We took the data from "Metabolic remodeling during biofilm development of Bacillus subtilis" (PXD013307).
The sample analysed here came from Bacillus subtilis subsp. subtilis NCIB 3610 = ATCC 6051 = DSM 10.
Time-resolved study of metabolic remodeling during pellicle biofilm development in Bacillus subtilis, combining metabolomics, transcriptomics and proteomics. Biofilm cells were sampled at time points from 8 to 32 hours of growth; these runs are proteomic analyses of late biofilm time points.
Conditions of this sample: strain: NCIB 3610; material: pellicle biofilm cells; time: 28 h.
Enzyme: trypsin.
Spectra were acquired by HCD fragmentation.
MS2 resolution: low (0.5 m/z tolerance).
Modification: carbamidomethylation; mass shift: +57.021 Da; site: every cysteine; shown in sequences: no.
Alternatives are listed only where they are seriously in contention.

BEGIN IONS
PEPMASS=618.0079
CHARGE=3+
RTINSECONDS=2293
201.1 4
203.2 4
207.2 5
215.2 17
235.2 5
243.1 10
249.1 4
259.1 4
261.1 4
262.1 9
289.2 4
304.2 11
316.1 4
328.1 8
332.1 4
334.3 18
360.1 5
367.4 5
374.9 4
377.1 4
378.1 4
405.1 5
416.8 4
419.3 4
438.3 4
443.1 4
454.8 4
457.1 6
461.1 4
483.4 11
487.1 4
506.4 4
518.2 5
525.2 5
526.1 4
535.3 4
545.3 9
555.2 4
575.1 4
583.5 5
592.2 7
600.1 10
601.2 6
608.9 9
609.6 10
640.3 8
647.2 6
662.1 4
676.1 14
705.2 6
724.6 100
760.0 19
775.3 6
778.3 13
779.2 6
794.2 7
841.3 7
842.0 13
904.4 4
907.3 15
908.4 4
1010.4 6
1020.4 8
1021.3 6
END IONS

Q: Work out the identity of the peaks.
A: 262.1: y2, 545.3: y5, 1010.4: y10, 640.3: y12^2, 676.1: y13^2, 724.6: y14^2, 483.4: y14^3, 760.0: y15^2, 334.3: b3, 405.1: b4, 316.1: b3-H2O

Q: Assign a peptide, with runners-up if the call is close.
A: GIYAPAIRPPTVAPGESR [very high]

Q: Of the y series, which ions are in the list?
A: y2, y5, y10, y12, y13, y14 and y15.